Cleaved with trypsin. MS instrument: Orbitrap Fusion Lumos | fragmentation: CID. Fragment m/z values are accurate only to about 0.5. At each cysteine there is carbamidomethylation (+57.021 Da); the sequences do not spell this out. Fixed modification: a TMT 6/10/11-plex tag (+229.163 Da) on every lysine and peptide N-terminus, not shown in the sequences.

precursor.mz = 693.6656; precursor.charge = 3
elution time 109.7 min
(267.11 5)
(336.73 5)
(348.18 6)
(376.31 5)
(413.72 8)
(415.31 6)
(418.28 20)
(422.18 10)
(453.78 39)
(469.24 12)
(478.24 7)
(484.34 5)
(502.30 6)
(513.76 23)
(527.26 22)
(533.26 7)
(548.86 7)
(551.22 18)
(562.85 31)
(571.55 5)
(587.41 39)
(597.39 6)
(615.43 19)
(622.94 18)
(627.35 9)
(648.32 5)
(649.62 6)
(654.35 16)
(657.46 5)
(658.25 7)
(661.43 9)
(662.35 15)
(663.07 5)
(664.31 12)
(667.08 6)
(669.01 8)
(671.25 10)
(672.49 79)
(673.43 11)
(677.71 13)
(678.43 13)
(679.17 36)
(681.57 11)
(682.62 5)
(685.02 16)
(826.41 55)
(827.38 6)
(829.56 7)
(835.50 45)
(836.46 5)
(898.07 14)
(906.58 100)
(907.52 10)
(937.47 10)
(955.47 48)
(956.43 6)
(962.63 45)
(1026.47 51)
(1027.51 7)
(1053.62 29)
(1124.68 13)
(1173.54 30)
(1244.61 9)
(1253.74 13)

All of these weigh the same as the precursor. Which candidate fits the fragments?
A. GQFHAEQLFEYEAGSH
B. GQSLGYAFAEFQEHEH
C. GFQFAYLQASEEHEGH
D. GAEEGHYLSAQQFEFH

The peptide is GQSLGYAFAEFQEHEH (B). Matches among the b and y ions: 5 for A, 24 for B, 1 for C and 10 for D.

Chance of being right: 0.99
Annotated peaks: y3 = 422.18; y4 = 551.22; y5 = 679.17; y6 = 826.41; y6++ = 413.72; y7 = 955.47; y7++ = 478.24; y8 = 1026.47; y8++ = 513.76; y9 = 1173.54; y9++ = 587.41; y10 = 1244.61; y10++ = 622.94; b2 = 415.31; b3 = 502.30; b4 = 615.43; b5 = 672.49; b6 = 835.50; b6++ = 418.28; b7 = 906.58; b7++ = 453.78; b8 = 1053.62; b8++ = 527.26; b9 = 1124.68; b9++ = 562.85; b10 = 1253.74; b10++ = 627.35; b13++ = 829.56; b14++ = 898.07; b15++ = 962.63; y4-H2O = 533.26; y5-H2O = 661.43; y5-NH3 = 662.35; y7-H2O = 937.47; b3-H2O = 484.34; b4-H2O = 597.39; b5-H2O = 654.35; b5 isotope = 673.43; y6 isotope = 827.38; b6 isotope = 836.46; b7 isotope = 907.52; y7 isotope = 956.43; y8 isotope = 1027.51